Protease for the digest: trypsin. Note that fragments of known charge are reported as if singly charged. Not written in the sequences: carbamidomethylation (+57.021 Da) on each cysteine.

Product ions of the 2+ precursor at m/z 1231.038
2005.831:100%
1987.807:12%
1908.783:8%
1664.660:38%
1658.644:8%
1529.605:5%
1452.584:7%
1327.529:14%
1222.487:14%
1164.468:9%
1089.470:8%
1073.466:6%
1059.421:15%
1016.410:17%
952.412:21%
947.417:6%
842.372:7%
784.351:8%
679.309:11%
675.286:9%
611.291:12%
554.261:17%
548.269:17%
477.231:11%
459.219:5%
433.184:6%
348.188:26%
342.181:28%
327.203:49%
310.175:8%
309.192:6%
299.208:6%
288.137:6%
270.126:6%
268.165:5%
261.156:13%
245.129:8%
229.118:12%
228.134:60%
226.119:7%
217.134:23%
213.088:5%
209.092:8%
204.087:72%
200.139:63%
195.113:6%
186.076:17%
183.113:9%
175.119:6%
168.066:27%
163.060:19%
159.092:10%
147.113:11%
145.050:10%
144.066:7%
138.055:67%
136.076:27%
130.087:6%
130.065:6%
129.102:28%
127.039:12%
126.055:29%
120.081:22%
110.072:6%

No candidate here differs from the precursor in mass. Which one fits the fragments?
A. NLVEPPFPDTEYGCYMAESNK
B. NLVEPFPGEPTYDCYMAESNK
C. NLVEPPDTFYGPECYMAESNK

A
Ion types: b and y; matched: 15 for A, 12 for B and 11 for C.

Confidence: 0.99
Interpreted peaks:
120.081 → F immonium
129.102 → y1-H2O
130.087 → y1-NH3
136.076 → Y immonium
147.113 → y1
195.113 → PP internal
200.139 → a2
213.088 → PD internal
217.134 → PF-CO internal
228.134 → b2
229.118 → VE internal
245.129 → PF internal
261.156 → y2
299.208 → a3
309.192 → b3-H2O
310.175 → b3-NH3
327.203 → b3
342.181 → PPF internal
348.188 → y3
459.219 → y4-H2O
477.231 → y4
548.269 → y5
554.261 → PPFPD internal
679.309 → y6
842.372 → y7
1059.421 → y9
1222.487 → y10
1452.584 → y12
1664.660 → y14
1908.783 → y16
1987.807 → y17-H2O
2005.831 → y17